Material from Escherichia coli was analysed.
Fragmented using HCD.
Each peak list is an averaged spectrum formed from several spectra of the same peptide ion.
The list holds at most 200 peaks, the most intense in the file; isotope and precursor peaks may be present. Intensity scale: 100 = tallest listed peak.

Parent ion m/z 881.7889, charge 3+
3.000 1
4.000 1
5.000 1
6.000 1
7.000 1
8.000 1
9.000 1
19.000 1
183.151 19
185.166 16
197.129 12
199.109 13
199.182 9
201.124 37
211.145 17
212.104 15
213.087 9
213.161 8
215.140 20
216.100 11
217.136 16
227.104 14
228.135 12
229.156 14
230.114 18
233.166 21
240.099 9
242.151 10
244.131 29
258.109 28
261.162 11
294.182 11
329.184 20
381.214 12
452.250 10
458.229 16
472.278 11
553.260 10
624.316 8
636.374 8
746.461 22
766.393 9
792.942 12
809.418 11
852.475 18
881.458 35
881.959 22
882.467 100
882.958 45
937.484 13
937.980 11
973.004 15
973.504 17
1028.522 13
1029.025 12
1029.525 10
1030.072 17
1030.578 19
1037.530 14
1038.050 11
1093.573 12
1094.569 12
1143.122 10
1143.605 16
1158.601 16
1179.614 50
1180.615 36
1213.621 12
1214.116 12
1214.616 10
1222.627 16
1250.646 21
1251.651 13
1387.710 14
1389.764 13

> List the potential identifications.
TVQELQALLEMHAPESMVLAASFK
Assignment confidence: 0.99

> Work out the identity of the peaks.
ion	m/z
y(2)	294.182
y(3)	381.214
y(4)	452.250
y(6)	636.374
y(11)	1179.614
y(12)	1250.646
y(13)	1387.710
y(17) 2+	937.484
y(18) 2+	973.004
y(20) 2+	1093.573
b(2)	201.124
b(3)	329.184
b(4)	458.229
y(19)-NH3 2+	1028.522
y(22)-NH3 2+	1213.621
internal AAS-H2O	212.104
internal AAS	230.114
y(17) 2+ 13C	937.980
y(18) 2+ 13C	973.504
y(19)-NH3 2+ 13C	1029.025
y(19)-NH3 2+ 13C2	1029.525
y(11) 13C	1180.615
y(22)-NH3 2+ 13C	1214.116
y(22)-NH3 2+ 13C2	1214.616
y(12) 13C	1251.651

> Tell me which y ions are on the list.
y2, y3, y4, y6, y11, y12, y13, y17, y18 and y20.

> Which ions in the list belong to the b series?
b2, b3 and b4.

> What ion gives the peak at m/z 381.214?
The signal at m/z 381.214 corresponds to y(3), namely the last 3 residues (SFK), charge 1+.